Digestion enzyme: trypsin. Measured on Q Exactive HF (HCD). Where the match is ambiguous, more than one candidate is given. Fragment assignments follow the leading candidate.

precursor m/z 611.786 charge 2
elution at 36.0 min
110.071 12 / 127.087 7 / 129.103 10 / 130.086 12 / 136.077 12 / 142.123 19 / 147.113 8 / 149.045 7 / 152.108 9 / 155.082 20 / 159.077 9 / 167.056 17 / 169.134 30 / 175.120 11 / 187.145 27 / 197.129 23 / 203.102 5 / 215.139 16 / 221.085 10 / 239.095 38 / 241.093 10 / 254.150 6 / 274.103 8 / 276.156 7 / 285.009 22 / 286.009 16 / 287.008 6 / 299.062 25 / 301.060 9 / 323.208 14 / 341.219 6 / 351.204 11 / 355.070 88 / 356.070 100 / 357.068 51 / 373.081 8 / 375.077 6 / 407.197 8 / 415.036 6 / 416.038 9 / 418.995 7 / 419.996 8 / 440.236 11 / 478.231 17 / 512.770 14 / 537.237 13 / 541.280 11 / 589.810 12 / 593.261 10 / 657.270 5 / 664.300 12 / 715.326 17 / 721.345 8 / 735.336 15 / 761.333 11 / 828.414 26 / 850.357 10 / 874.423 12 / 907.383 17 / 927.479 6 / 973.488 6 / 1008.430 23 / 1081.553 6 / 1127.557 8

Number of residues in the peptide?
It contains 12 residues.

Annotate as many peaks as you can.
147.113 is y1 +K, 276.156 is y2 +E, 407.197 is y3 +M, 478.231 is y4 +A, 593.261 is y5 +D, 664.300 is y6 +A, 735.336 is y7 +A, 850.357 is y8 +D, 907.383 is y9 +G, 1008.430 is y10 +T, 215.139 is b2 +LT, 129.103 is y1-H2O, 130.086 is y1-NH3, 197.129 is b2-H2O, 187.145 is a2, 274.103 is TGD internal

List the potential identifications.
LTTGDAADAMEK
Confidence: very high, 99%